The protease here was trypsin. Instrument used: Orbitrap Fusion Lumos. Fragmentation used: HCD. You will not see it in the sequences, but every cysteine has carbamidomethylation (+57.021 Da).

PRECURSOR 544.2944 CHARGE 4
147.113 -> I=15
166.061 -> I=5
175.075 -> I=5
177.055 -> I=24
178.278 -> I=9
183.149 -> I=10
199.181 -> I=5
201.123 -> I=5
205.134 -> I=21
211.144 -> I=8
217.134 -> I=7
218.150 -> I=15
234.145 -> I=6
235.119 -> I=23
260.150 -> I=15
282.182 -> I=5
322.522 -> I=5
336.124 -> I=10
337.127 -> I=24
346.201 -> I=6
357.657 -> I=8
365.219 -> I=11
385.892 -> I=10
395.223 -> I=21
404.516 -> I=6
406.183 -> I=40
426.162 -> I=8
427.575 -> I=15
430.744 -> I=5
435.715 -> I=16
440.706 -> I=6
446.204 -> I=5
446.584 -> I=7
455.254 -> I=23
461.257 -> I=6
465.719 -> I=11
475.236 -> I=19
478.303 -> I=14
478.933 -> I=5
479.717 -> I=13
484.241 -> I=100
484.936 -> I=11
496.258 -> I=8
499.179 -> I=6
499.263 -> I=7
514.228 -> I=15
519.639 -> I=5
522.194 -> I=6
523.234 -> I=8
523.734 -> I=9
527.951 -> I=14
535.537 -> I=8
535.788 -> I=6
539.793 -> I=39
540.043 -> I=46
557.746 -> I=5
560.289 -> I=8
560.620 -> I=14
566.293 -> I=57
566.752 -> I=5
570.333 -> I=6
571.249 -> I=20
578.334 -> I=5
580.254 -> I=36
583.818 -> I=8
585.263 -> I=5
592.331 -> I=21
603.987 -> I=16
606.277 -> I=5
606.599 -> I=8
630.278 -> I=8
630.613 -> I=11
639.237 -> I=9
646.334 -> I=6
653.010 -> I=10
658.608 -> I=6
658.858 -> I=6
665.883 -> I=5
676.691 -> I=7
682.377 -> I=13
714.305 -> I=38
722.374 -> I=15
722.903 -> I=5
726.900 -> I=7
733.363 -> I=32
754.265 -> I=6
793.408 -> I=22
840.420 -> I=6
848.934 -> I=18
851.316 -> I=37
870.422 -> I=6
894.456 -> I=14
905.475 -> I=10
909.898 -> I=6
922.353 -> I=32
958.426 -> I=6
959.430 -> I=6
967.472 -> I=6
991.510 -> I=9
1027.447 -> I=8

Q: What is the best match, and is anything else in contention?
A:
1. RRRNRPEAFPTAEDIFAK | almost certain

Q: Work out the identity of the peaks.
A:
147.113	y1
201.123	y2-NH3
218.150	y2
322.522	b7 3+
346.201	b8 3+
365.219	y3
395.223	b9 3+
427.575	b10 3+
461.257	b11 3+
478.303	y4
484.936	b12 3+
496.258	y9 2+
527.951	b13 3+
539.793	prec-H2O 4+
540.043	prec-NH3 4+
566.293	b14 3+
583.818	b9-NH3 2+
592.331	b9 2+
603.987	b15 3+
653.010	b16 3+
676.691	b17 3+
682.377	b11-H2O 2+
722.374	y6
726.900	b12 2+
793.408	y7
840.420	b14-NH3 2+
848.934	b14 2+
894.456	y8
905.475	b15 2+
991.510	y9

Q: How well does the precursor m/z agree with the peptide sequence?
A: The mass error is -0.9 ppm, as the calculated m/z is 544.2949.